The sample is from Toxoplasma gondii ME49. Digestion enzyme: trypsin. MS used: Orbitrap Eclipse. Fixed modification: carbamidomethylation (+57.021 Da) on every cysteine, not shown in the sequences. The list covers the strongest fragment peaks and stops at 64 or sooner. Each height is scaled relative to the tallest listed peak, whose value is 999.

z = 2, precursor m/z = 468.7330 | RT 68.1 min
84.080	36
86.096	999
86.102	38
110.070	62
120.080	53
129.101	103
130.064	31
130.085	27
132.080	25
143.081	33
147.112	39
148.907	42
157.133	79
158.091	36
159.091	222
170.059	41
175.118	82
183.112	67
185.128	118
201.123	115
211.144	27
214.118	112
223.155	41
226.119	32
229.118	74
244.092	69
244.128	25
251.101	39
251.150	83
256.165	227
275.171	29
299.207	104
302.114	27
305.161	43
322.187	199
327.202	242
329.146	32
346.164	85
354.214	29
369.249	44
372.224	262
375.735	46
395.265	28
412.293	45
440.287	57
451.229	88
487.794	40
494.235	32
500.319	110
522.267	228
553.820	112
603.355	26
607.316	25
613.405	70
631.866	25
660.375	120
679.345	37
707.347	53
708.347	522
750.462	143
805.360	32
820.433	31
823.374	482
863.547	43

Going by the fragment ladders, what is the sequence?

Neutral precursor mass: 935.451 Da, from m/z 468.7330 at charge 2+.

y series from the C-terminal end, starting value H2O + H+ (19.018):
y1 175.118: +156.100 = R
y2 322.187: +147.069 = F
y3 451.229: +129.042 = E
y4 522.267: +71.038 = A
y5 708.347: +186.080 = W
y6 823.374: +115.027 = D
Beyond the last y ion, up to the whole peptide (MH+): 113.08 = L/I

The match is the peptide IDWAEFR. Its calculated mass is 935.450 Da. Caveat: nothing in these steps tells L from I.

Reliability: high
Annotation:
mz,ion
86.096,immonium L/I
708.347,y5
823.374,y6
522.267,y4
159.091,immonium W
322.187,y2
201.123,a2
451.229,y3
346.164,y5-NH3++
175.118,y1
229.118,b2
120.080,immonium F
305.161,y2-NH3
158.091,y1-NH3
805.360,y6-H2O
302.114,int(DW)